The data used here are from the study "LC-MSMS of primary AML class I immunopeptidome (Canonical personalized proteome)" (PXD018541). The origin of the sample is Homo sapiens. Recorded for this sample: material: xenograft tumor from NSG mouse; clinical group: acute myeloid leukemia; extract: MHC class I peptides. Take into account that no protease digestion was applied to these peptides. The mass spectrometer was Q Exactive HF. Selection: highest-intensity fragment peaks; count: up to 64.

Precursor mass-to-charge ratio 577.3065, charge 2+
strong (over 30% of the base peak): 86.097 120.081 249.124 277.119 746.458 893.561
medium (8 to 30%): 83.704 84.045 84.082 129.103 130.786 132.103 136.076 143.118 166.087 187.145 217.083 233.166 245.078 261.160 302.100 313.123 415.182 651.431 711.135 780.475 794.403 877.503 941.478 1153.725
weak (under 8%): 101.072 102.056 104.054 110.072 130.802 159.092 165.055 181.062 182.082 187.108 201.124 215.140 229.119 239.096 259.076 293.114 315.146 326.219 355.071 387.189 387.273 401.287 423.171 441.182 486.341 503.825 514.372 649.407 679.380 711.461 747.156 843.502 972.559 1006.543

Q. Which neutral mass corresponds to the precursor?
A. Result 1152.598 Da; calc: (m/z − 1.00728) × 2.

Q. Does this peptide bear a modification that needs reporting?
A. No.

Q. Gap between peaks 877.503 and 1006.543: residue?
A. The match is glutamate (E): gap 129.040, residue mass 129.043.

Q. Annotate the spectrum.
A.
y1 +L	132.103
y3 +VR	387.273
y4 +V	486.341
y5 +Y	649.407
y6 +P	746.458
y7 +M	877.503
y8 +E	1006.543
b2 +FE	277.119
a2	249.124
Imm-E-H2O	84.045
Imm-L/I	86.097
Imm-E	102.056
Imm-M	104.054
Imm-F	120.081
Imm-Y	136.076

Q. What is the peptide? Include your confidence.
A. FEMPYVVRL - firm, 99%

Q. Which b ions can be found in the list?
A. b2.

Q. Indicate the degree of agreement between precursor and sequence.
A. Using the theoretical m/z of 577.3074, one obtains an error of -1.5 ppm.